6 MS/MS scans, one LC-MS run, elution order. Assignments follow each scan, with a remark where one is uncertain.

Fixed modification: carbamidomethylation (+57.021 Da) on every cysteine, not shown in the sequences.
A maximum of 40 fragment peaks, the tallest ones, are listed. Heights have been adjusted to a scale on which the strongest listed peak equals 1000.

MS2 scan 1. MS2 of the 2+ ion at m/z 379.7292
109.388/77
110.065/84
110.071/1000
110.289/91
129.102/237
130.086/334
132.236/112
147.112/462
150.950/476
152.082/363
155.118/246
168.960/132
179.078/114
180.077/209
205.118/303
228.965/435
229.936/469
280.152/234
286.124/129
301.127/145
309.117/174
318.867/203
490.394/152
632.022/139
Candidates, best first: unknown

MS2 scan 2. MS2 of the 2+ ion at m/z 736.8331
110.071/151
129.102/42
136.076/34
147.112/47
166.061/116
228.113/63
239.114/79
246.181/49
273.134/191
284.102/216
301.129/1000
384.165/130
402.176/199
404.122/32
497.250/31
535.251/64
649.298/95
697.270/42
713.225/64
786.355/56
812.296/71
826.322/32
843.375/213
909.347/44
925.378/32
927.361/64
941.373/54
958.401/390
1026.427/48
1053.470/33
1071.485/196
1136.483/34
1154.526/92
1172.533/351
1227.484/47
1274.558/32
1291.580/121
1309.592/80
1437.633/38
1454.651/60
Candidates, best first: no reliable match

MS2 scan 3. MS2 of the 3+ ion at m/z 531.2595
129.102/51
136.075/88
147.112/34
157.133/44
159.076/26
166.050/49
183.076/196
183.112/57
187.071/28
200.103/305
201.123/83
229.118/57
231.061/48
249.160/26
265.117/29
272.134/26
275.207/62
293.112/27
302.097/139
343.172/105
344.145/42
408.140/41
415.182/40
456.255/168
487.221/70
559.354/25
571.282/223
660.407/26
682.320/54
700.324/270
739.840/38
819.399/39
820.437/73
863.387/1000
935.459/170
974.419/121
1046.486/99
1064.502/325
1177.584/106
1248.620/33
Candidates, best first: no confident match

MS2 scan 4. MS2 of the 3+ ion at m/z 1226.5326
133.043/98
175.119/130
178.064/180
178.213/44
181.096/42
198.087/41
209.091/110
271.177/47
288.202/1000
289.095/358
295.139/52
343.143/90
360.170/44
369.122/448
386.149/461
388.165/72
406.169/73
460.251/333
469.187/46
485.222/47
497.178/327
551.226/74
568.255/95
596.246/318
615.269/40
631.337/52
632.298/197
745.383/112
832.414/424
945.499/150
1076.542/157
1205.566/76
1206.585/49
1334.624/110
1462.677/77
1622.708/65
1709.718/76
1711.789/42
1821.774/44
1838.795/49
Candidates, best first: unknown

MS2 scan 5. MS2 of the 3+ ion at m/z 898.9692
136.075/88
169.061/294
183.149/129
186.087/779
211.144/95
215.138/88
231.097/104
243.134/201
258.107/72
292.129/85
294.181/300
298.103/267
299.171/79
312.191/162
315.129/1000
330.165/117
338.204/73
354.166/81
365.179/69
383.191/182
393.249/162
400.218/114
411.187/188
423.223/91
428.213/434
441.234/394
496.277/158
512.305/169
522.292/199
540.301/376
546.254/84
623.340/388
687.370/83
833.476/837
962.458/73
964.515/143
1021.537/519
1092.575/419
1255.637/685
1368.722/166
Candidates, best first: unknown

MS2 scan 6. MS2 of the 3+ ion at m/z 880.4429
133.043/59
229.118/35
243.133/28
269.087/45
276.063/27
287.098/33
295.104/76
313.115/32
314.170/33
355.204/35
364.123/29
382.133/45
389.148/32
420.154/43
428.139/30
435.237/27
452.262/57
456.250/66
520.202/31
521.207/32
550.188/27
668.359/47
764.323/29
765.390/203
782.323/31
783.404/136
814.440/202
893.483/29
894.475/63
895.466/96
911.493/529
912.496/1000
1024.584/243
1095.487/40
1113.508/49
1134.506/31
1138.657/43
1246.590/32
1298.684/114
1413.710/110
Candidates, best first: unknown

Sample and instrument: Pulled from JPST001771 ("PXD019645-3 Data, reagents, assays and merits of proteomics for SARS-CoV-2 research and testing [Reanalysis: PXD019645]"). Sample conditions: material: cells. Digestion of the proteins employed trypsin. Tandem mass spectra were obtained on Orbitrap Fusion Lumos.